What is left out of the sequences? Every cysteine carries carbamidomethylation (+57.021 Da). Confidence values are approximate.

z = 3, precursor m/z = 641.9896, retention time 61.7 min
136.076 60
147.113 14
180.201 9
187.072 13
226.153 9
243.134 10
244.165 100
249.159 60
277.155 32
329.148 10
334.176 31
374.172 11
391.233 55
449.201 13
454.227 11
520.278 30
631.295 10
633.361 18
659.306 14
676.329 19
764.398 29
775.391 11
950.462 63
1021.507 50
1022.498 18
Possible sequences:
1. IYGLDNVQAGEMLEFPK, probability 99%
Elemental formula: C87H134N20O27S
Calculated monoisotopic mass: 1922.9448 Da
Mass error: +1.1 ppm
Intensity explained: 93%
Bond coverage: 12 of 16
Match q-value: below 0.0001
Protein: ATP synthase subunit alpha (atpA, B8H5I2)
Protein's organism: Caulobacter vibrioides
Observed mass: 1922.947 Da
Order taken from the database: I1-Y2, L4-N6, G10-E11
Peak assignments: 147.11 y1+; 244.17 y2+; 391.23 y3+; 520.28 y4+; 633.36 y5+; 764.40 y6+; 950.46 y8+; 1021.51 y9+; 277.16 b2+; 334.18 b3+; 676.33 b6+; 775.39 b7+; 226.15 y2-H2O+; 659.31 b6-NH3+; 249.16 a2+; 187.07 GE internal; 243.13 LE internal; 329.15 DNV internal; 374.17 EML internal; 449.20 YGLD internal; 136.08 Y immonium

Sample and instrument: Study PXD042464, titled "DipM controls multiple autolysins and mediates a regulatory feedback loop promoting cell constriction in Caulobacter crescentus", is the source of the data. Organism: Caulobacter vibrioides. The digestion used trypsin. Tandem mass spectra were obtained on Q Exactive Plus by means of HCD fragmentation.